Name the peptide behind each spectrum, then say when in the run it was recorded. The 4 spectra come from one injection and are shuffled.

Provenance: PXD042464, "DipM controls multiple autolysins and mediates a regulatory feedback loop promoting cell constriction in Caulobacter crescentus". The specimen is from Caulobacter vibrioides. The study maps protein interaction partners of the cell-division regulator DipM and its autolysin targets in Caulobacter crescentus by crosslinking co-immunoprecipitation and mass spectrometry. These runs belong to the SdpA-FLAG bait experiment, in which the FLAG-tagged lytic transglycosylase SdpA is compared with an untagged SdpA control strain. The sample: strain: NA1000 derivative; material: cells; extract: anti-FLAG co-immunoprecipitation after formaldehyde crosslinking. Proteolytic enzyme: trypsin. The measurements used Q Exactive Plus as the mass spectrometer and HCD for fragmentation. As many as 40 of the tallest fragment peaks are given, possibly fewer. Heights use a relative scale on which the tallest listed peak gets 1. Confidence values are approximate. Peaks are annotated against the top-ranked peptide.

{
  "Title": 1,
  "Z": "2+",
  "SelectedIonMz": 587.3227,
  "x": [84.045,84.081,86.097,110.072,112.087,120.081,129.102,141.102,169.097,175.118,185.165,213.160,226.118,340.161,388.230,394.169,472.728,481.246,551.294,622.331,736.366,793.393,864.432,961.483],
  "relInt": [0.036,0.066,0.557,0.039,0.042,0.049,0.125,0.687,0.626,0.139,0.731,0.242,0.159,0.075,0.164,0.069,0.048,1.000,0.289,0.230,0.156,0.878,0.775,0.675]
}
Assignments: 175.118 is y1, 388.230 is y3, 551.294 is y4, 622.331 is y5, 793.393 is y7, 864.432 is y8, 961.483 is y9, 481.246 is y9 2+, 213.160 is b2, 472.728 is y9-NH3 2+, 185.165 is a2, 141.102 is int(PA-CO), 169.097 is int(PA), 226.118 is int(PAG), 340.161 is int(PAGN), 86.097 is immonium L/I, 112.087 is immonium R-NH3
Peptide matches: {"LVPAGNAYVNR": 0.99}
Elution time: 21.5 minutes

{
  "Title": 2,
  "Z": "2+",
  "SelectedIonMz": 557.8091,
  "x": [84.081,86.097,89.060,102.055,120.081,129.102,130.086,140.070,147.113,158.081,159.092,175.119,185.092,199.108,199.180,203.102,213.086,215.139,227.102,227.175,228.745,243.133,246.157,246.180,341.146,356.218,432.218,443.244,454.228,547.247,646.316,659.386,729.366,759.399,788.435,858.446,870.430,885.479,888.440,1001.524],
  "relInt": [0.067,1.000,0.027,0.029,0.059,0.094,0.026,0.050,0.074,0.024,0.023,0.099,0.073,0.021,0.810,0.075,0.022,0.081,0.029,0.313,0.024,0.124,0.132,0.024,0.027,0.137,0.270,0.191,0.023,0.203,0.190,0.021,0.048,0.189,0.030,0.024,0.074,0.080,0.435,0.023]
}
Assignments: 175.119 is y1, 246.157 is y2, 432.218 is y4, 547.247 is y5, 646.316 is y6, 759.399 is y7, 888.440 is y8, 1001.524 is y9, 227.175 is b2, 356.218 is b3, 870.430 is y8-H2O, 199.180 is a2, 215.139 is int(IE-CO), 243.133 is int(IE), 86.097 is immonium L/I, 102.055 is immonium E
Peptide matches: {"LIELVDGEAR": 0.99}
Elution time: 34.9 minutes

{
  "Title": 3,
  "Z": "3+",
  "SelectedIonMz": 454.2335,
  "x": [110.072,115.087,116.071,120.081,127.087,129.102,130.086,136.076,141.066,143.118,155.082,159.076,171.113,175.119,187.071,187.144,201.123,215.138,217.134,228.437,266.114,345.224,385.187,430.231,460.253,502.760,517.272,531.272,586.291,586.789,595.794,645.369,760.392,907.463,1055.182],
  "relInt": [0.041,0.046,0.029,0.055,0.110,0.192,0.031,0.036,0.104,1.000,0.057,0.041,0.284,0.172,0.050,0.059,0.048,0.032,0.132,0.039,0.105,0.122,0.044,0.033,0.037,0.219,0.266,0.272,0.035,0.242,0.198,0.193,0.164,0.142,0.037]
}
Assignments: 175.119 is y1, 345.224 is y3, 460.253 is y4, 517.272 is y5, 645.369 is y6, 760.392 is y7, 907.463 is y8, 502.760 is y9 2+, 531.272 is y10 2+, 595.794 is y11 2+, 171.113 is b2, 586.789 is y11-H2O 2+, 143.118 is a2, 127.087 is int(GP-CO), 155.082 is int(GP), 159.076 is int(EG-CO), 187.071 is int(EG), 120.081 is immonium F
Peptide matches: {"AVEGPFDKGDAVR": 0.99}
Elution time: 20.7 minutes

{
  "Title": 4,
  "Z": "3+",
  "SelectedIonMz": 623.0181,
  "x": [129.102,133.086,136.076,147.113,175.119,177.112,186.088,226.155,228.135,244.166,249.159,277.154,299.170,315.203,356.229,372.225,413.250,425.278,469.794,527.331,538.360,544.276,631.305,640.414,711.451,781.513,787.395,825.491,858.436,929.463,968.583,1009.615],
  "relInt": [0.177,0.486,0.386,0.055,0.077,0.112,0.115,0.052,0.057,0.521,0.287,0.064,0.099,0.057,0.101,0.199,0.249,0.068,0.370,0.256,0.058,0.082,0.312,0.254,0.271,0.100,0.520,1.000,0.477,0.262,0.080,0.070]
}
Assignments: 147.113 is y1, 244.166 is y2, 315.203 is y3, 372.225 is y4, 544.276 is y6, 631.305 is y7, 787.395 is y9, 858.436 is y10, 929.463 is y11, 527.331 is b5, 640.414 is b6, 711.451 is b7, 356.229 is b7 2+, 825.491 is b8, 413.250 is b8 2+, 469.794 is b9 2+, 1009.615 is b10, 129.102 is y1-H2O, 226.155 is y2-H2O, 186.088 is int(AN), 228.135 is int(NL), 299.170 is int(IAN)
Peptide matches: {"RLASVIANLAAGVSGDGAPK": 0.99}
Elution time: 51.7 minutes